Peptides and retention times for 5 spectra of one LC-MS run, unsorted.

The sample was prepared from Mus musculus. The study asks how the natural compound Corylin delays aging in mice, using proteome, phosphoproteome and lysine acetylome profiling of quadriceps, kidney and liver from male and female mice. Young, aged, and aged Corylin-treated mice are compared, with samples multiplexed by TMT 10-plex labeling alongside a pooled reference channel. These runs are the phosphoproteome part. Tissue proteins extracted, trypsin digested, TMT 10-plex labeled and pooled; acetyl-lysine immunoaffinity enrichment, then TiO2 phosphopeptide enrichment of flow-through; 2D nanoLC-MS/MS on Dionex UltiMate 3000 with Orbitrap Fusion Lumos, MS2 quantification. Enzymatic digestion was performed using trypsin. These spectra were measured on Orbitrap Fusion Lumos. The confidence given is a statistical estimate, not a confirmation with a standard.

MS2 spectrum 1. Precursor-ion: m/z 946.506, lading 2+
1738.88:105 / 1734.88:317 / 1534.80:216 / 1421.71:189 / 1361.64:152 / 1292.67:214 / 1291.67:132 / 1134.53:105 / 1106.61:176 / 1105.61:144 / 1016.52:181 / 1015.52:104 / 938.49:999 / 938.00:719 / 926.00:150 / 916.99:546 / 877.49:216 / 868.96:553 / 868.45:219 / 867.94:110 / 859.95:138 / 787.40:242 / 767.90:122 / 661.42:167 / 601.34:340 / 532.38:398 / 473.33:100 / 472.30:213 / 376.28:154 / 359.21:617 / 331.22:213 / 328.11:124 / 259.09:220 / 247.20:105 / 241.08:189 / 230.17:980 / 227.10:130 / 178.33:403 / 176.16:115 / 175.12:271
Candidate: [TMT6plex]-ELEGEVESEQ[Deamidated]K[TMT6plex]R, high, 99%
Annotated peaks:
whole tag: 230.17
b1+: 359.21
y2+: 532.38
b3+: 601.34
y1+: 175.12
b5+: 787.40
b6-H2O+: 868.45
y5+: 877.49
b2+: 472.30
a1+: 331.22
y7+ isotope: 1106.61
y3+: 661.42
y7+: 1105.61
y9+: 1291.67
b7+: 1015.52
RT: 37.6 min

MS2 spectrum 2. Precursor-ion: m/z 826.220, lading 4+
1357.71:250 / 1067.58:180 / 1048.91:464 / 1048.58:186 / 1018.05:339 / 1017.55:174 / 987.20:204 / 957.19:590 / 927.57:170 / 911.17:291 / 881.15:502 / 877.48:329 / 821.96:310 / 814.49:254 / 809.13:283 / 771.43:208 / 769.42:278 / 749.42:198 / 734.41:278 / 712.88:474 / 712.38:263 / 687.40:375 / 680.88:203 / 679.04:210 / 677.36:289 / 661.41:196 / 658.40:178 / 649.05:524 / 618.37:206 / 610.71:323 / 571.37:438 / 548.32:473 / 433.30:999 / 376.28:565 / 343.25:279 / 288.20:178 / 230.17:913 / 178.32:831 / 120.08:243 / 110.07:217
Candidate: [TMT6plex]-ILDSVGIEADDDRLNK[TMT6plex]VISELN[Deamidated]GK[TMT6plex], high, 99%
Annotated peaks:
y2+: 433.30
whole tag: 230.17
b22+++: 957.19
y1+: 376.28
y13+++: 649.05
b20+++: 881.15
y3+: 548.32
b3+: 571.37
y14+++: 687.40
y6+: 877.48
y12+++: 610.71
p-NH3++++: 821.96
y21+++: 911.17
b18+++: 809.13
b1+: 343.25
b6+: 814.49
b11+: 1357.71
b17+++: 771.43
y23+++: 987.20
y16+++: 749.42
y4+: 661.41
b4+: 658.40
b7+: 927.57
RT: 76.8 min

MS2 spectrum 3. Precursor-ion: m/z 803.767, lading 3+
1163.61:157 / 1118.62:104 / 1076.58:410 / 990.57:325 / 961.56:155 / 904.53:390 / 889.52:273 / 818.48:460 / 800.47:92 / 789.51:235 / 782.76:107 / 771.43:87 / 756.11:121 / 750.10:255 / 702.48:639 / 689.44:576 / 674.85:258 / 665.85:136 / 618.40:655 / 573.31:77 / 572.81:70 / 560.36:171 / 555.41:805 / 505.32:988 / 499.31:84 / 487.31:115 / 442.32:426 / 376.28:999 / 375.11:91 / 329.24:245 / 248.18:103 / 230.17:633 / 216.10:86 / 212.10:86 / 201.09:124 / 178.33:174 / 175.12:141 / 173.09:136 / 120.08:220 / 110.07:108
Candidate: [TMT6plex]-VLLFSDGN[Deamidated]SQGATAEAIEK[TMT6plex], high, 99%
Annotated peaks:
y1+: 376.28
y2+: 505.32
b3+: 555.41
y3+: 618.40
b4+: 702.48
whole tag: 230.17
y4+: 689.44
y5+: 818.48
b2+: 442.32
b8+: 1076.58
b6+: 904.53
y7+: 990.57
y6+: 889.52
b1+: 329.24
b5+: 789.51
F immonium: 120.08
b9+: 1163.61
b7+: 961.56
int. AT: 173.09
int. AE: 201.09
y2-H2O+: 487.31
y9+: 1118.62
y5-H2O+: 800.47
int. SDGN[Deamidated]: 375.11
int. SQ: 216.10
RT: 68.0 min

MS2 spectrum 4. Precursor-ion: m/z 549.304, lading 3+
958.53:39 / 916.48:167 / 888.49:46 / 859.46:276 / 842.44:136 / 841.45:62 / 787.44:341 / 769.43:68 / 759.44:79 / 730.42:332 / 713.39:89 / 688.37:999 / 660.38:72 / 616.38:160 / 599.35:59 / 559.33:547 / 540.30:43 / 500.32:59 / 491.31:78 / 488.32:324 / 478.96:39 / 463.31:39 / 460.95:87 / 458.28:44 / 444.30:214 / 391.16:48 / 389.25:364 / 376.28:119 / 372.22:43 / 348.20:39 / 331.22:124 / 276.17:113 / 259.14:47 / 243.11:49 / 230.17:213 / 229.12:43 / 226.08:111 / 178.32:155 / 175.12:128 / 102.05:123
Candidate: [TMT6plex]-TIN[Deamidated]EVENQVLTR, high, 99%
Annotated peaks:
b4+: 688.37
b3+: 559.33
y3+: 389.25
b5+: 787.44
y6+: 730.42
y4+: 488.32
y7+: 859.46
b2+: 444.30
whole tag: 230.17
b6+: 916.48
y5+: 616.38
y7-NH3+: 842.44
y1+: 175.12
b1+: 331.22
E immonium: 102.05
y2+: 276.17
y6-NH3+: 713.39
a5+: 759.44
a4+: 660.38
b5-H2O+: 769.43
y7-H2O+: 841.45
y5-NH3+: 599.35
int. NQ: 243.11
y2-NH3+: 259.14
a6+: 888.49
int. IN[Deamidated]: 229.12
y3-NH3+: 372.22
y8+: 958.53
RT: 44.3 min

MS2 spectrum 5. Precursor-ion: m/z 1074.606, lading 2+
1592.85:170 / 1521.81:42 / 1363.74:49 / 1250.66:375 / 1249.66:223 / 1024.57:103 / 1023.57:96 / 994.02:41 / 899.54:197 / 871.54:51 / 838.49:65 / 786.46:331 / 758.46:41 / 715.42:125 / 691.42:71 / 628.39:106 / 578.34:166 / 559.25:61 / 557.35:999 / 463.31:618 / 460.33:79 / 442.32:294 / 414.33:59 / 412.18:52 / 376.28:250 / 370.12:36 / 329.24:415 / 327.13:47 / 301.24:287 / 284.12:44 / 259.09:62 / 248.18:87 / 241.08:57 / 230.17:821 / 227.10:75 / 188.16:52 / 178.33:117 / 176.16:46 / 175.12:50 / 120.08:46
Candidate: [TMT6plex]-VLN[Deamidated]ASAIPEGQFIDSK[TMT6plex], high, 99%
Annotated peaks:
b3+: 557.35
whole tag: 230.17
y2+: 463.31
b1+: 329.24
b6+: 786.46
b2+: 442.32
a1+: 301.24
y1+: 376.28
y9+: 1249.66
b7+: 899.54
y3+: 578.34
b5+: 715.42
b4+: 628.39
y7+ isotope: 1024.57
y7+: 1023.57
int. PE: 227.10
y4+: 691.42
y5+: 838.49
int. PEGQF: 559.25
a2+: 414.33
int. PEGQ: 412.18
a7+: 871.54
F immonium: 120.08
int. PEG: 284.12
a6+: 758.46
RT: 66.3 min